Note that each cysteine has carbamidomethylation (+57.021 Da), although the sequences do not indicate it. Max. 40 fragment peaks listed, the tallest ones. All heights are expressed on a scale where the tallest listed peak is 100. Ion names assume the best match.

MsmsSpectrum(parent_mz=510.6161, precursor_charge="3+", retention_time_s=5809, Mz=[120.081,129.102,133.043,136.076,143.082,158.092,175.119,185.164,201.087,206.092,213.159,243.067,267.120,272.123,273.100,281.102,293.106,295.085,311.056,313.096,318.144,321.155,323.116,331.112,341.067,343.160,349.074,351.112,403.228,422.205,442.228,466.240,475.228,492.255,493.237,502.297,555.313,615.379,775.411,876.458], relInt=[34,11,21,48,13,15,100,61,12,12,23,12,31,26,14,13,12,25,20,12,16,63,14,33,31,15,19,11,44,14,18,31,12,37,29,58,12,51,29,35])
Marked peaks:
y1: 175.119
a2: 185.164
y4: 502.297
y5: 615.379
y3: 403.228
y7: 876.458
y6: 775.411
internal AAE: 272.123
b2: 213.159
immonium C(cam): 133.043
y1-17: 158.092
internal AAEA: 343.160
b6: 555.313
Best candidate: VIAAEAVTCLVIDR 99%
Mods: only the fixed ones
Formula: C66H116N18O21S
Precursor mass error: -1.2 ppm
Matched intensity: 45%
Cleavages seen: 8 of 13
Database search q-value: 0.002
Source protein: cGMP-dependent protein kinase 1 (PRKG1, Q13976)
Location: 305-318
Protein's organism: Homo sapiens
Measured neutral mass: 1528.826 Da

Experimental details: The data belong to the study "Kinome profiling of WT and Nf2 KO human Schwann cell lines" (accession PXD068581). Species sampled: Homo sapiens. The sample: strain: hTERT ipn02.3 2lambda Schwann cell line; material: cultured Schwann cells; genotype: NF2 knockout; clone: NF2 knockout clone 3; medium: DMEM with 10% fetal bovine serum; extract: multiplexed kinase inhibitor bead (MIB) enrichment. Cleaved with trypsin. The fragmentation method was HCD, and the measurements were made on Q Exactive HF.